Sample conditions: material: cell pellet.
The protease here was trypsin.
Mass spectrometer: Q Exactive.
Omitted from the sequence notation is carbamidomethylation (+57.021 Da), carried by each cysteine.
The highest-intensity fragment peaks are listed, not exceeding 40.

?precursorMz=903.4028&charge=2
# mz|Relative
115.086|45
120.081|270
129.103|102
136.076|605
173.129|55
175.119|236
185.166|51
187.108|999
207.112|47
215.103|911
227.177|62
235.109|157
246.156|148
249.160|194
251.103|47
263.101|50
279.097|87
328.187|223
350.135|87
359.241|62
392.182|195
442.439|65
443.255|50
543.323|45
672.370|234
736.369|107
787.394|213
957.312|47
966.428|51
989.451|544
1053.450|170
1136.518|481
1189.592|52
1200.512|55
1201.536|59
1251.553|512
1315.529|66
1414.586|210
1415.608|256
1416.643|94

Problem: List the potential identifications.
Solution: DVIYDFSDDEM[+15.9949]TLAR - 0.99

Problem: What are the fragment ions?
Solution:
y1 +R: 175.12
y2 +A: 246.16
y3 +L: 359.24
y6 +EM[+15.9949]T: 736.37
y8 +DD: 966.43
y9 +S: 1053.45
y10 +F: 1200.51
b2 +DV: 215.10
b3 +I: 328.19
y4-NH3: 443.26
y5-CH4SO: 543.32
y6-CH4SO: 672.37
y7-CH4SO: 787.39
y9-CH4SO: 989.45
y10-CH4SO: 1136.52
y11-CH4SO: 1251.55
a2: 187.11
int FS-CO: 207.11
int FS: 235.11
int YD-CO: 251.10
int DF: 263.10
int YD: 279.10
int DFS: 350.14
int IYD: 392.18
immonium F: 120.08
immonium Y: 136.08